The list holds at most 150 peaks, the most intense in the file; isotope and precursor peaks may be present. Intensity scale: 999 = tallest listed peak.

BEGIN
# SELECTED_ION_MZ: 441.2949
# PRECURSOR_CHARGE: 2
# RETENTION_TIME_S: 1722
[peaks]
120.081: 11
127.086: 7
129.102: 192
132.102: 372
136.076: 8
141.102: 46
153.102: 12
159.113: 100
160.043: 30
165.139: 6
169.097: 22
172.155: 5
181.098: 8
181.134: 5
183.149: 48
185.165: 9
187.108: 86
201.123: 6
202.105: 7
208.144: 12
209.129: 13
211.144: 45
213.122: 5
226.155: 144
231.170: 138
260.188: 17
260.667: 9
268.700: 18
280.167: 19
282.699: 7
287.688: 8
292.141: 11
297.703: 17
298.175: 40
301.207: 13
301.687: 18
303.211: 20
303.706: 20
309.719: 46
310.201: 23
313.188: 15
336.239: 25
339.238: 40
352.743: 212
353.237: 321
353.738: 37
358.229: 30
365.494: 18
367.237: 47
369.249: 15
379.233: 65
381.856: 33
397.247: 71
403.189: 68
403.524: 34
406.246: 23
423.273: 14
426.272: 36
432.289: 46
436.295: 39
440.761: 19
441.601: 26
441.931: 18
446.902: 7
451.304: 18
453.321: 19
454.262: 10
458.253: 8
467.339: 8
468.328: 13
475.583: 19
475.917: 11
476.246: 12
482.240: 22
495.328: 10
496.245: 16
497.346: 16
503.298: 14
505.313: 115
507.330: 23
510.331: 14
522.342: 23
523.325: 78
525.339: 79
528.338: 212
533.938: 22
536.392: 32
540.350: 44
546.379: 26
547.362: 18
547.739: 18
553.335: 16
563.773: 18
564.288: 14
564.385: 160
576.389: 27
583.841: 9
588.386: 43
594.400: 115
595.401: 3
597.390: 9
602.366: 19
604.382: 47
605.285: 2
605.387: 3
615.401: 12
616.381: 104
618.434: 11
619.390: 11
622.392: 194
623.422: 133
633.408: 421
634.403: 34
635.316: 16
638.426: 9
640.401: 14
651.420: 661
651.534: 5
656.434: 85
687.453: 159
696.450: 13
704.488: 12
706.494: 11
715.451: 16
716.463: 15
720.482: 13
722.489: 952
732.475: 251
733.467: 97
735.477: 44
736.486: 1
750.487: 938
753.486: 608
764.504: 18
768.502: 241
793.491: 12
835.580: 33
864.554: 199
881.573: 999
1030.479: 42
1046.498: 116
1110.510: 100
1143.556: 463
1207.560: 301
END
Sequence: KPKPLSVL (99%)
Modifications: none
Calculated mass: 880.5746 Da
Mass error: +0.7 ppm
Intensity explained: 50%
Backbone bonds with an ion: 7 of 7
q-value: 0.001
Source protein: Dual E2 ubiquitin-conjugating enzyme/E3 ubiquitin-protein ligase BIRC6 (BIRC6, Q9NR09)
Observed mass: 880.575 Da
Identified fragments:
132.102 y1
208.144 b2-H2O
209.129 b2-NH3
226.155 b2
231.170 y2
280.167 internal PLS-H2O
282.699 b5^2
298.175 internal PLS
336.239 b3-H2O
339.238 internal KPL
367.237 b7-NH3^2
397.247 internal PLSV
426.272 internal KPLS
432.289 prec-H2O^2
451.304 b4
510.331 y5-H2O
523.325 internal PKPLS
528.338 y5
536.392 a5
546.379 b5-H2O
547.362 b5-NH3
564.385 b5
622.392 internal PKPLSV
623.422 a6
633.408 b6-H2O
638.426 y6-H2O
651.420 b6
656.434 y6
722.489 a7
732.475 b7-H2O
735.477 y7-H2O
736.486 y7-H2O M+1
750.487 b7
753.486 y7

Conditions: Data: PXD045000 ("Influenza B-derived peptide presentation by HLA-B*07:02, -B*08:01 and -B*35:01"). The sample was obtained from Homo sapiens. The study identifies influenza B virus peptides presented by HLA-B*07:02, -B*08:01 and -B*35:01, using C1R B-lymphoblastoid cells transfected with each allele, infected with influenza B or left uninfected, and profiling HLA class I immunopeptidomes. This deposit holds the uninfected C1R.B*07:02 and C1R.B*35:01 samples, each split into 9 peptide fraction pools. Recorded for this sample: strain: C1R.B*07:02; material: B-lymphoblastoid cells; genotype: transfected with HLA-B*07:02; treatment: uninfected; extract: HLA class I peptides immunopurified with W6/32 antibody; fraction: pool 7. The samples were not digested with a protease. Instrument: Q Exactive.